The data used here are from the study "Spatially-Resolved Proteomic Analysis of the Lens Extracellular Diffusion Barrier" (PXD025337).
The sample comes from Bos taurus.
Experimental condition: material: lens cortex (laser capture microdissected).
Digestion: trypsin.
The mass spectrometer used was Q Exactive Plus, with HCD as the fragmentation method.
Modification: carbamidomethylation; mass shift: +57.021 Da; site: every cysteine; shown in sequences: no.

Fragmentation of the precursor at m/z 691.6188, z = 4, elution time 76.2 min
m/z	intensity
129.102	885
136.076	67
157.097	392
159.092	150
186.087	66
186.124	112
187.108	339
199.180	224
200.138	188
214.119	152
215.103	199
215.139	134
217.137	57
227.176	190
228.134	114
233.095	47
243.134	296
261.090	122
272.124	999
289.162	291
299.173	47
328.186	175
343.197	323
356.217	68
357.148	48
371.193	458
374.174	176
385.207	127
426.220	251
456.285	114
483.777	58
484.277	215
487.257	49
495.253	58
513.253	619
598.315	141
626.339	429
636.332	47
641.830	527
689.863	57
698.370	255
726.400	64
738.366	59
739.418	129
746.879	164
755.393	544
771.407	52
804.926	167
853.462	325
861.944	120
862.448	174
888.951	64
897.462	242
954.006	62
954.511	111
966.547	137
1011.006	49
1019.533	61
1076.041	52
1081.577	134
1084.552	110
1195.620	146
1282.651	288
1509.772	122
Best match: GVDVIIEMLANVNLSNDLNLLSHGGR, 0.99
Chemical formula: C118H199N35O39S | Monoisotopic mass: 2762.4385 Da | Share of listed intensity explained: 94% | From protein: Zeta-crystallin (CRYZ, O97764) | Protein positions: 217-242 | Organism: Bos taurus | Neutral mass: 2762.446 Da
Peak labels:
- 129.102: a_2
- 157.097: b_2
- 186.087: internal-AN
- 186.124: internal-NV-CO
- 187.108: internal-VD-CO
- 199.180: internal-II-CO
- 200.138: internal-NL-CO
- 214.119: internal-NV
- 215.103: internal-VD
- 215.139: internal-IE-CO
- 227.176: internal-II
- 228.134: internal-NL
- 233.095: internal-EM-CO
- 243.134: internal-IE
- 261.090: internal-EM
- 272.124: b_3
- 289.162: y_3
- 299.173: internal-LAN
- 328.186: internal-DVI
- 343.197: a_4
- 356.217: internal-IIE
- 371.193: b_4
- 374.174: internal-IEM
- 426.220: y_4
- 456.285: a_5
- 483.777: y_9++
- 484.277: b_5
- 487.257: internal-IIEM
- 513.253: y_5
- 598.315: y_11++
- 626.339: y_6
- 636.332: y_18+++
- 641.830: y_12++
- 689.863: y_13-NH3++
- 698.370: y_13++
- 726.400: b_7
- 739.418: y_7
- 746.879: y_14-NH3++
- 755.393: y_14++
- 804.926: y_15++
- 853.462: y_8
- 861.944: y_16++
- 862.448: y_16++ M+1
- 888.951: y_17-NH3++
- 897.462: y_17++
- 954.006: y_18++
- 954.511: y_18++ M+1
- 966.547: y_9
- 1011.006: y_19-NH3++
- 1019.533: y_19++
- 1081.577: y_10
- 1195.620: y_11
- 1282.651: y_12
- 1509.772: y_14